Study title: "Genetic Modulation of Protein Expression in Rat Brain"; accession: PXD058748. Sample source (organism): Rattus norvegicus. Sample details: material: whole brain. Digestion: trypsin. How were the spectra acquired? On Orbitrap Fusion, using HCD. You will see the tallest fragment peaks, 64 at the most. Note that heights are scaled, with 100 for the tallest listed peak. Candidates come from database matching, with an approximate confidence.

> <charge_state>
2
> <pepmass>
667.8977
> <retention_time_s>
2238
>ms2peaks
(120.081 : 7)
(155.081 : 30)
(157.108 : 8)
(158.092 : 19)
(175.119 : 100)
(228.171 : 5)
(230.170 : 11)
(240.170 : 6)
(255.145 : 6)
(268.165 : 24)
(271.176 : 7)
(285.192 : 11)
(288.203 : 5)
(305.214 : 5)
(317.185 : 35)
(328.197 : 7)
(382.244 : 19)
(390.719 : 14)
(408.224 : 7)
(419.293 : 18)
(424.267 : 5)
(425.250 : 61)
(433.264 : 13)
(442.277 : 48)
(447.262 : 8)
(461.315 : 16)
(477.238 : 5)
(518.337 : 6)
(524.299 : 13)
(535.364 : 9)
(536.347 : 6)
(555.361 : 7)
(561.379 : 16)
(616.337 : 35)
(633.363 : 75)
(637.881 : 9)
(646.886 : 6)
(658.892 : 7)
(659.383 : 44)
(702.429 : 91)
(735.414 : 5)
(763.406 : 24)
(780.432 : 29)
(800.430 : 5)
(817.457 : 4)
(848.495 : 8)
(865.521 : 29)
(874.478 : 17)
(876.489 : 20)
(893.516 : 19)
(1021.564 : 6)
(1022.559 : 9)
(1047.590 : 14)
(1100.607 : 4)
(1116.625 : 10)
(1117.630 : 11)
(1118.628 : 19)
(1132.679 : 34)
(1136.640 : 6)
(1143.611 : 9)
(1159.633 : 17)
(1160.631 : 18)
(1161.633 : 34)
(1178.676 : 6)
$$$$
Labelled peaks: 120.081 (imm F), 155.081 (internal-PG), 157.108 (y1-H2O), 158.092 (y1-NH3), 175.119 (y1), 268.165 (internal-IPG), 271.176 (y2-NH3), 288.203 (y2), 305.214 (intact tag), 328.197 (y3-NH3), 390.719 (b4^2), 424.267 (y4-H2O), 425.250 (y4-NH3), 442.277 (y4), 447.262 (b5^2), 461.315 (b1), 518.337 (b2), 524.299 (b7^2), 555.361 (y5), 616.337 (b3-NH3), 633.363 (b3), 658.892 (precursor-H2O^2), 659.383 (precursor-NH3^2), 702.429 (y6), 763.406 (b4-NH3), 780.432 (b4), 800.430 (y7-NH3), 817.457 (y7), 865.521 (a5), 874.478 (y8), 876.489 (b5-NH3), 893.516 (b5), 1047.590 (b7)
Suggested sequence: [+304.2071]-RGDFIPGLR (firm)
Mass error: +1.3 ppm; Share of listed intensity explained: 68%; Backbone bonds with an ion: 7 of 8; Stretches of unproven order: P6-G7